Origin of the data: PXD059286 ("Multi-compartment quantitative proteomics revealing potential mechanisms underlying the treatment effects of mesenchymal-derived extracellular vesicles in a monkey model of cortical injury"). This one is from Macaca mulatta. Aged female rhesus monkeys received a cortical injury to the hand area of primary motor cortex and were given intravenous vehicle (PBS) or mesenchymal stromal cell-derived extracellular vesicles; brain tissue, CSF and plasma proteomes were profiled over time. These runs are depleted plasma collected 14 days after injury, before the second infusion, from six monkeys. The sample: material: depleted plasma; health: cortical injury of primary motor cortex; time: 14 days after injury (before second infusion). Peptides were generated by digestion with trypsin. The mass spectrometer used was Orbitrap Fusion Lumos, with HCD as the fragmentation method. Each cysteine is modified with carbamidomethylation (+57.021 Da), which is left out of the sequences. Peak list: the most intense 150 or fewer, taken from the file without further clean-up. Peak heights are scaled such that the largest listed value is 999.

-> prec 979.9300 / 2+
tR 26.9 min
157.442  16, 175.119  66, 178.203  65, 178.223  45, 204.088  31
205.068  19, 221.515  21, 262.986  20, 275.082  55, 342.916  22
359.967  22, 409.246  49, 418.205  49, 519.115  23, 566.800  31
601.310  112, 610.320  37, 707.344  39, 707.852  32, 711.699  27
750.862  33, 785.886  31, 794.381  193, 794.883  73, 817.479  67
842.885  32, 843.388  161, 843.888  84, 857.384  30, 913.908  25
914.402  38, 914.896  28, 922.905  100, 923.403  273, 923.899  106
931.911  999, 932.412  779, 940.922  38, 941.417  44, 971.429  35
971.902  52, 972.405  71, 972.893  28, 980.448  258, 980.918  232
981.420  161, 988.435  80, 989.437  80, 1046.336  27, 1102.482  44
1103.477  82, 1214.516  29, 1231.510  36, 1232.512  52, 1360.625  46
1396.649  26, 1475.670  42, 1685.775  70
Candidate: NCPLDKENPTQEDQDR - 0.99
Modified residues: only the fixed ones; Elemental formula: C77H123N25O33S; Precursor mass error: +1.0 ppm; Explained intensity: 14%; Neutral mass: 1957.845 Da
Fragment matches: y1 at 175.12; b2 at 275.08; y3 at 418.21; y14 2+ at 842.89; b7 at 857.38; y15-H2O 2+ at 913.91; y15-NH3 2+ at 914.40; y15-NH3 2+ isotope at 914.90; y15 2+ at 922.91; b8 at 971.43; y8 at 988.44; y8 isotope at 989.44; y9 at 1102.48; y10 at 1231.51; y10 isotope at 1232.51